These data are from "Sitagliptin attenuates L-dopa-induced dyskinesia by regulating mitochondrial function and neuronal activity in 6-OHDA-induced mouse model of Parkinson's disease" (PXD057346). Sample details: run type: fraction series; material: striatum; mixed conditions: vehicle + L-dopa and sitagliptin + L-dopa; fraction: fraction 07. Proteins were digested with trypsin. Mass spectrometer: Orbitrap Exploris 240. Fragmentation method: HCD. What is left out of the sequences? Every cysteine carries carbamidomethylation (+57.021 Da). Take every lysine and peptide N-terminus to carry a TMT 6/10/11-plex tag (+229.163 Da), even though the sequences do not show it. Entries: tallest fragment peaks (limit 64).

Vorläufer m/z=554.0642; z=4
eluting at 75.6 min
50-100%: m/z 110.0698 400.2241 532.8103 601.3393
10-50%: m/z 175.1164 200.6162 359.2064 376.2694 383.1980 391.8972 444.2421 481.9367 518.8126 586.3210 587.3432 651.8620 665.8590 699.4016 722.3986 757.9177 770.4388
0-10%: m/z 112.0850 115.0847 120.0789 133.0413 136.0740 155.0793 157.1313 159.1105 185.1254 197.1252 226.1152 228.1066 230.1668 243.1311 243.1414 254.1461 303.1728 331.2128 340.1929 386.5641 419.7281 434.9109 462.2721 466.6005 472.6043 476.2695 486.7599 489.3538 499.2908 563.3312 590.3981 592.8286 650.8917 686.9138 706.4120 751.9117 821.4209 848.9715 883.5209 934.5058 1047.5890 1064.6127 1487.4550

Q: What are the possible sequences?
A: EPPRELLHELALSVPGAR (very strong, 99%)

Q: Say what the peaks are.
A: 110.0698 -> Imm-H | 112.0850 -> Imm-R-NH3 | 155.0793 -> int. PG | 157.1313 -> int. LA-CO | 175.1164 -> y1 | 185.1254 -> int. LA | 197.1252 -> int. VP | 200.6162 -> y4^2 | 226.1152 -> int. PGA | 230.1668 -> whole tag | 243.1311 -> int. EL | 254.1461 -> int. VPG | 303.1728 -> y3 | 331.2128 -> a1 | 359.2064 -> b1 | 383.1980 -> y4-NH3 | 400.2241 -> y4 | 419.7281 -> b5^2 | 444.2421 -> b9^3 | 476.2695 -> b6^2 | 481.9367 -> b10^3 | 499.2908 -> y5 | 532.8103 -> b7^2 | 586.3210 -> y6 | 592.8286 -> b8-NH3^2 | 601.3393 -> b8^2 | 665.8590 -> b9^2 | 699.4016 -> y7 | 706.4120 -> int. PPRELL | 722.3986 -> b10^2 | 757.9177 -> b11^2 | 770.4388 -> y8 | 821.4209 -> b5-NH3 | 848.9715 -> b13-H2O^2 | 883.5209 -> y9 | 934.5058 -> b6-NH3 | 1047.5890 -> b7-NH3 | 1064.6127 -> b7

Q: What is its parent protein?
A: V-set and transmembrane domain-containing protein 2B (Vstm2b, Q9JME9), residues 70 to 87.